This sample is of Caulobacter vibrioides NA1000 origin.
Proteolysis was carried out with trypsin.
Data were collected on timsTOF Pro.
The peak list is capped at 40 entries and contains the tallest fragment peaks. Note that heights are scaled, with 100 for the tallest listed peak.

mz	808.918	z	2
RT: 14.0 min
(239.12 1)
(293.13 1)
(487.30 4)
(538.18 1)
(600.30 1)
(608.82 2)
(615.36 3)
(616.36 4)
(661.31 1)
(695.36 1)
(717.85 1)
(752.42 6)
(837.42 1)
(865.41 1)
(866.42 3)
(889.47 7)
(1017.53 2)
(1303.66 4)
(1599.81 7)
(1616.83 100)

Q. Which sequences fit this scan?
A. LAESAQQHHQAQLR (very strong, 99%)

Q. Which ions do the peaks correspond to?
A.
m/z 1616.83: parent
m/z 889.47: y7
m/z 752.42: y6
m/z 1303.66: y11
m/z 487.30: y4
m/z 615.36: y5
m/z 1017.53: y8
m/z 608.82: y10++
m/z 600.30: b6
m/z 865.41: b8
m/z 837.42: a8

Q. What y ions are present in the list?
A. y4, y5, y6, y7, y8, y10 and y11.

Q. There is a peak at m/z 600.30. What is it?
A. mz=600.30; ion=b6; description=the first 6 residues (LAESAQ), charge 1+

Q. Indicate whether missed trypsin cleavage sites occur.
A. It has none.

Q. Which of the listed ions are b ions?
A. b6 and b8.